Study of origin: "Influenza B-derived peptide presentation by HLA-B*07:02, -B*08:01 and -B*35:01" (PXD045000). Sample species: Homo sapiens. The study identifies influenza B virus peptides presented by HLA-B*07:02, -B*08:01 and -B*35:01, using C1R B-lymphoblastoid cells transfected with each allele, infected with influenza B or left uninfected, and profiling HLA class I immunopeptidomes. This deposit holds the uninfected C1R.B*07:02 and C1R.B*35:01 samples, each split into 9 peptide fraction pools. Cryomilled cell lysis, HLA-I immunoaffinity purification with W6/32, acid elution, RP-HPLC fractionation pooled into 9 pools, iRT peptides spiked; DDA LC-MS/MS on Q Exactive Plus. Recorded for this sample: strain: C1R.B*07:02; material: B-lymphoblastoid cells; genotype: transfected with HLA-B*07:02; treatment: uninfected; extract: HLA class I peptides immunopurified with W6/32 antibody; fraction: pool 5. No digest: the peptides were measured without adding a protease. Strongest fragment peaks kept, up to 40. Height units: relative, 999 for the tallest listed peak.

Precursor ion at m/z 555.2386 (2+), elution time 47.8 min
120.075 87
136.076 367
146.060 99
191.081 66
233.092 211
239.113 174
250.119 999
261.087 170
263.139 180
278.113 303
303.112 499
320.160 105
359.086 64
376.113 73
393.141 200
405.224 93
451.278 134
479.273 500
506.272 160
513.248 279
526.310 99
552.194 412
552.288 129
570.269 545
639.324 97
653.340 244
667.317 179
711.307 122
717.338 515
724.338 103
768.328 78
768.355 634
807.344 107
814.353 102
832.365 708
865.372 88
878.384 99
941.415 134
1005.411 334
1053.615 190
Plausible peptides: {"NYDFGPIHM[Oxidation]": "99%"}
Elemental formula: C50H68N12O15S; Share of listed intensity explained: 56%; Bond coverage: 5 of 8; Protein: E3 ubiquitin-protein ligase RNF216 (RNF216, Q9NWF9); Observed mass: 1108.463 Da; Order taken from the database: N1-Y2, P6-I7, H8-M9
Explained peaks: y2 +HM[Oxidation] at 303.112 | y4 +PI at 513.248 | y5 +G at 570.269 | y6 +F at 717.338 | y7 +D at 832.365 | b2 +NY at 278.113 | b3 +D at 393.141 | y2-CH4SO at 239.113 | y5-CH4SO at 506.272 | y6-CH4SO at 653.340 | y7-H2O at 814.353 | b2-NH3 at 261.087 | b3-NH3 at 376.113 | a2 at 250.119 | internal GPIH at 405.224 | immonium Y at 136.076